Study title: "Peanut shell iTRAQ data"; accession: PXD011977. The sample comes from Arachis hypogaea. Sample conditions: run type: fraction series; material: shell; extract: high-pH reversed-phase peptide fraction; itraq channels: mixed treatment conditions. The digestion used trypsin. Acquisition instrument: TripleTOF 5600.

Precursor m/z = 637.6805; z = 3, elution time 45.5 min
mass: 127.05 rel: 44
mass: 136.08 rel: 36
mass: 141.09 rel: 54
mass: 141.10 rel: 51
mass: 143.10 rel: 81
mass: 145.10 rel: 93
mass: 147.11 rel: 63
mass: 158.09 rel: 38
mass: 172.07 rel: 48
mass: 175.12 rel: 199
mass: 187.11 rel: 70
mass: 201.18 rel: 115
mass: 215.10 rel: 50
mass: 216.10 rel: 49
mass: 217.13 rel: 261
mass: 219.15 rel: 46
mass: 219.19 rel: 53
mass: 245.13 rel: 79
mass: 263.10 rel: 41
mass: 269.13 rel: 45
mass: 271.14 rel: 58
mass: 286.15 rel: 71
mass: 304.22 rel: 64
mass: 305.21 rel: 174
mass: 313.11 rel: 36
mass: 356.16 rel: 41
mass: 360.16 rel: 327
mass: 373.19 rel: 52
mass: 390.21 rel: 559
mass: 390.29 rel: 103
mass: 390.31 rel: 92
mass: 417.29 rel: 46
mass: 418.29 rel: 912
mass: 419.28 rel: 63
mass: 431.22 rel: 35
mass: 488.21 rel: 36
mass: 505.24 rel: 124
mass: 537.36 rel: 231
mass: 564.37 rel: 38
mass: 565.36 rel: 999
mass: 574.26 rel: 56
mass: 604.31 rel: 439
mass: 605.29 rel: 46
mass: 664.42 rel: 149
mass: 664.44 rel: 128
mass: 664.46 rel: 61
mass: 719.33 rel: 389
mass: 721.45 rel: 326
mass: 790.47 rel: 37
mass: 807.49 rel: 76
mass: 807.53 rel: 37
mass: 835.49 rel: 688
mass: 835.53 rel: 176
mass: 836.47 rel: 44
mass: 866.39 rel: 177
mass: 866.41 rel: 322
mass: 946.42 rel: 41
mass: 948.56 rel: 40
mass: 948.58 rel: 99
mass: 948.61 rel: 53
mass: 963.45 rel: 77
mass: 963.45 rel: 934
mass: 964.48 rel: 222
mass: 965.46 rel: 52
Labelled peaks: 175.12 (y1 +R); 390.21 (y3 +SQ); 505.24 (y4 +D); 604.31 (y5 +V); 719.33 (y6 +D); 866.41 (y7 +F); 963.45 (y8 +P); 418.29 (b1 +[+304.2054]-L); 565.36 (b2 +F); 664.44 (b3 +V); 721.45 (b4 +G); 835.49 (b5 +N); 948.58 (b6 +L); 158.09 (y1-NH3); 286.15 (y2-NH3); 373.19 (y3-NH3); 488.21 (y4-NH3); 946.42 (y8-NH3); 390.29 (a1); 537.36 (a2); 172.07 (GN internal); 187.11 (DV-CO internal); 215.10 (DV internal); 216.10 (SQ internal); 217.13 (PF-CO internal); 245.13 (PF internal); 263.10 (FD internal); 360.16 (PFD internal)
Rank 1: [+304.2054]-LFVGNLPFDVDSQR (confidence 99%)
Modifications: an iTRAQ 8-plex tag on the N-terminus; Calculated monoisotopic mass: 1910.0205 Da; Mass error: -0.4 ppm; Explained intensity: 74%; Backbone bonds with an ion: 12 of 13; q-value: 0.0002; Protein's organism: Arachis hypogaea; Measured neutral mass: 1910.020 Da